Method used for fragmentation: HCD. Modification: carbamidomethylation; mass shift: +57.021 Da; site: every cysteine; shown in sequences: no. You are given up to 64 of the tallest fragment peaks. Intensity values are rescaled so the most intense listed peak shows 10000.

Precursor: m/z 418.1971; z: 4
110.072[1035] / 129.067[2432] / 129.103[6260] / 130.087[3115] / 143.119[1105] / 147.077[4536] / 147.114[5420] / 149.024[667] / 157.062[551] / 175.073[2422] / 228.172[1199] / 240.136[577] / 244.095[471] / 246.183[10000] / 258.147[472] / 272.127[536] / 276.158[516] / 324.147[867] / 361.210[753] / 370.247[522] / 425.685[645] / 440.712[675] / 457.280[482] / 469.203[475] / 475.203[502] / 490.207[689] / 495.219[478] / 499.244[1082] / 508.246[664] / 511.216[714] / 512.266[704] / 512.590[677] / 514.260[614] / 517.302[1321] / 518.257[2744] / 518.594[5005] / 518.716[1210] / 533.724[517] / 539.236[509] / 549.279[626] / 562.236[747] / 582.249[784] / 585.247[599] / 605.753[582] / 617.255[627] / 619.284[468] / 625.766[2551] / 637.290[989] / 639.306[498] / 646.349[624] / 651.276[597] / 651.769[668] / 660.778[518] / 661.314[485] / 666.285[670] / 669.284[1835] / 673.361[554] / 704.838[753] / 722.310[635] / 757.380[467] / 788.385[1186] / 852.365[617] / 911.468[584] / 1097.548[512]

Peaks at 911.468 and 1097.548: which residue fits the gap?
A residue mass of 186.079, that of tryptophan (W), matches the observed gap of 186.080.

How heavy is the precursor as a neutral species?
Taking the proton mass 1.00728 off the m/z and then multiplying by 4 gives 1668.759 Da.

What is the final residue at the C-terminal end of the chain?
Lysine (K)

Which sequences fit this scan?
SSSSSHWHQEGVDVK
Chance of being right: 99%
Lower-ranked matches: -

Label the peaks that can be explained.
  110.072 imm(H)
  129.103 y1-18
  130.087 y1-17
  147.077 a2
  147.114 y1
  157.062 b2-18
  175.073 b2
  228.172 y2-18
  244.095 b3-18
  246.183 y2
  272.127 internal-GVD
  324.147 internal-HW
  361.210 y3
  499.244 y13^3+
  517.302 y5
  549.279 y9^2+
  605.753 b11^2+
  646.349 y6
  661.314 y11^2+
  704.838 y12^2+
  757.380 y7-17
  911.468 y8
  1097.548 y9

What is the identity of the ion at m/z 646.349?
Peak at m/z 646.349, assigned y6: the last 6 residues (EGVDVK), charge 1+.

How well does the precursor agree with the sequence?
The error is +6.0 ppm, given a calculated m/z of 418.1946.

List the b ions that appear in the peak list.
b2 and b11.